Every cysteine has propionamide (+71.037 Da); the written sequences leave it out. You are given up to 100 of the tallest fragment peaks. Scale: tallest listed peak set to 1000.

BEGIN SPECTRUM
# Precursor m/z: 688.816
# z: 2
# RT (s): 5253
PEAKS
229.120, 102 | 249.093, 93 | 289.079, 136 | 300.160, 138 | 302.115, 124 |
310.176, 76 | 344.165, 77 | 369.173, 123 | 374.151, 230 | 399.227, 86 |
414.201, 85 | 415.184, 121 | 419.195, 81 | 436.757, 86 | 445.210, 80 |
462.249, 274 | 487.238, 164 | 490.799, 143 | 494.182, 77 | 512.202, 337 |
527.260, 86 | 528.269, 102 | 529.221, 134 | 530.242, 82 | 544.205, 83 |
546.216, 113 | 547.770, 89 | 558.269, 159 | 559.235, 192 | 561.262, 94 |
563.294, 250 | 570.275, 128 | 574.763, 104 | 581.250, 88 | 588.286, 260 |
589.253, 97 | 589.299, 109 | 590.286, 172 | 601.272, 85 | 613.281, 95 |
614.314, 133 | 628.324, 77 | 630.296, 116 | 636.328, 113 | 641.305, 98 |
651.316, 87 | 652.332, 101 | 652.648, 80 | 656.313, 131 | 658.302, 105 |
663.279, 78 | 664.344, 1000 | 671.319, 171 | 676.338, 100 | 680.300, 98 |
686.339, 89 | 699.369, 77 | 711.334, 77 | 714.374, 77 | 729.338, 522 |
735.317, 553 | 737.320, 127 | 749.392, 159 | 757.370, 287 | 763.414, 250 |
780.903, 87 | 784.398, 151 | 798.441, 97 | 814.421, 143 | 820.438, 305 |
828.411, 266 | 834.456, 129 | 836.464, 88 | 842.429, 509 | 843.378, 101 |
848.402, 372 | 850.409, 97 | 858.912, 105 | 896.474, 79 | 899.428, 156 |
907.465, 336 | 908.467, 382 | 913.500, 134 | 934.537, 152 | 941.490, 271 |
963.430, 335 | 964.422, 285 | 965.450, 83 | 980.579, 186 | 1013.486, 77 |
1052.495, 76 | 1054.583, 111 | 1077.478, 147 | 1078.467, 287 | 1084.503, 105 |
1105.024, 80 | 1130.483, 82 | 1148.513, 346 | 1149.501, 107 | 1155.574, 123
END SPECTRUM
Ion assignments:
  229.120 b2
  300.160 b3
  374.151 y3
  414.201 b4
  487.238 y4
  512.202 b5-NH3
  529.221 b5
  530.242 y9-H2O^2
  570.275 y5-H2O
  574.763 y10^2
  588.286 y5
  671.319 y6-CH4SO
  680.300 prec-NH3^2
  735.317 y6
  848.402 y7
  963.430 y8
  1013.486 y9-CH4SO
  1077.478 y9
  1130.483 y10-H2O
  1148.513 y10
Sequence: DLANDIM(ox)TLMSH (confident)
PTMs: oxidation on M7
Chemical formula: C56H93N15O21S2
Calculated monoisotopic mass: 1375.6112 Da
Intensity explained: 24%
Bonds covered: 8 of 11
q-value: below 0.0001
Organism: Homo sapiens
Precursor neutral mass: 1375.617 Da
Specificity: one end was not made by the enzyme
Residues whose order the peaks leave open: D1-L2, M10-H12

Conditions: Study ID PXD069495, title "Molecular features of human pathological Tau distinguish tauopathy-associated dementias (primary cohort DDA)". Material from Homo sapiens was analysed. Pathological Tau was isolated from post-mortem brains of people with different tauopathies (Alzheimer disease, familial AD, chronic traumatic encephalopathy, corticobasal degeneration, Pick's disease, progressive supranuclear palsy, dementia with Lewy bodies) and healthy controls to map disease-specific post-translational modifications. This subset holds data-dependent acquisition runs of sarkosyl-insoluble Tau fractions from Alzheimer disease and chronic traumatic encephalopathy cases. Sample conditions: material: cerebral cortex; clinical group: chronic traumatic encephalopathy; extract: sarkosyl-insoluble fraction. Digestion of the proteins employed trypsin. The instrument used was timsTOF Pro.